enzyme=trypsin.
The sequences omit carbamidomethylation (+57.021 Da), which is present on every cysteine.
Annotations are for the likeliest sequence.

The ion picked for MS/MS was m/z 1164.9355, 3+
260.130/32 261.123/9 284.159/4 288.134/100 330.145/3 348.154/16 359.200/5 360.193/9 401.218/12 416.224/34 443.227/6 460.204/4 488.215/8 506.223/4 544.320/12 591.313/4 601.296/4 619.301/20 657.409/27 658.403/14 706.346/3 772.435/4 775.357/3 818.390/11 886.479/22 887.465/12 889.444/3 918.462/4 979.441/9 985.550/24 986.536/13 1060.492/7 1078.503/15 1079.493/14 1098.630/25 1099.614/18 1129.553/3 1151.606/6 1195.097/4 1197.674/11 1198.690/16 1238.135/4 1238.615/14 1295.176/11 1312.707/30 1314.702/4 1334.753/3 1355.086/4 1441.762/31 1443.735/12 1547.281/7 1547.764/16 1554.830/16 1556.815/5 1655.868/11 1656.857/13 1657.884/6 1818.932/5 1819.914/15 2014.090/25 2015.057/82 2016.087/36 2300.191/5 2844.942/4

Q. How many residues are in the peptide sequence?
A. Number of residues: 32.

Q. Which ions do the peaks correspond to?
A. 359.200: y_3; 416.224: y_4; 544.320: y_5; 657.409: y_6; 772.435: y_7; 886.479: y_8; 985.550: y_9; 1098.630: y_10; 1197.674: y_11; 1312.707: y_12; 1441.762: y_13; 1554.830: y_14; 1655.868: y_15; 1818.932: y_16; 2015.057: y_18; 2300.191: y_21; 288.134: b_2; 401.218: b_3; 1656.857: b_16-H2O; 1819.914: b_17-H2O; 261.123: int(PY); 330.145: int(PYS-H2O); 348.154: int(PYS); 360.193: int(PVY); 506.223: int(PYSSA)

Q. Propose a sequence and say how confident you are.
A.
1. TWLPYSSALSSGEVPVYTLEDVLVNDIKGPSR, 99%

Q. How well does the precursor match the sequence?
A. +0.6 ppm, based on a calculated m/z of 1164.9347.